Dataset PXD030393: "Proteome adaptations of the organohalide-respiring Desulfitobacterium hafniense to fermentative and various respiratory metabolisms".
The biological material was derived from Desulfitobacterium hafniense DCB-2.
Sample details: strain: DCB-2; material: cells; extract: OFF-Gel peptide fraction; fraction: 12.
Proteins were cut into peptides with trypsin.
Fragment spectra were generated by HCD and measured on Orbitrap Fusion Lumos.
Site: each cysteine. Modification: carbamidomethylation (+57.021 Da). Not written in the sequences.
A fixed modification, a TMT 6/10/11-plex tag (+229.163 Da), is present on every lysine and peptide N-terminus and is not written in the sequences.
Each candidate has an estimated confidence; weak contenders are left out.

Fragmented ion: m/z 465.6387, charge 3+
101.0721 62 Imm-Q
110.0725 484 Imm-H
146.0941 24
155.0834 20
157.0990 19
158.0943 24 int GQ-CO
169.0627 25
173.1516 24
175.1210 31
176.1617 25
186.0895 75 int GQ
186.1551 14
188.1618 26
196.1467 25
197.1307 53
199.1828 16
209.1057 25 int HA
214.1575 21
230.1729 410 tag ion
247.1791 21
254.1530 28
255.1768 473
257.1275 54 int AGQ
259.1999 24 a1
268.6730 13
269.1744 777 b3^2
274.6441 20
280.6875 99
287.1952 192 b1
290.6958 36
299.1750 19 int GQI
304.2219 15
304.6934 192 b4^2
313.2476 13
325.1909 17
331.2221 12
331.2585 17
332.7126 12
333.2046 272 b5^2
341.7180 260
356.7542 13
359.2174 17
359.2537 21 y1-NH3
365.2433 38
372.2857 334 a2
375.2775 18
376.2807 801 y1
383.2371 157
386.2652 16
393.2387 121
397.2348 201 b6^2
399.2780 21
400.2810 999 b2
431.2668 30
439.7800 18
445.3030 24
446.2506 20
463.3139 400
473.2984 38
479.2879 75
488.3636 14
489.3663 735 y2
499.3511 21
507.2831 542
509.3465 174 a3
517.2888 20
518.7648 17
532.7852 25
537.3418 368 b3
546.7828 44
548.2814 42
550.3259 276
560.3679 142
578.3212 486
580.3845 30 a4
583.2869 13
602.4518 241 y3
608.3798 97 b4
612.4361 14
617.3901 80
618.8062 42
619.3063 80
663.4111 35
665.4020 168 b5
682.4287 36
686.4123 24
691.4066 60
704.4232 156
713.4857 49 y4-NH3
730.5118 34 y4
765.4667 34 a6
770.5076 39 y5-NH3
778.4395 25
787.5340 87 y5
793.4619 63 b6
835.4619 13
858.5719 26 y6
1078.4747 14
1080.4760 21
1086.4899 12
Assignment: GLHAGQIIK
Reliability: 0.99
Theoretical neutral mass: 1393.8811 Da
Error: +9.4 ppm
Bond coverage: 8 of 8
Species: Desulfitobacterium hafniense
Stretches of unproven order: none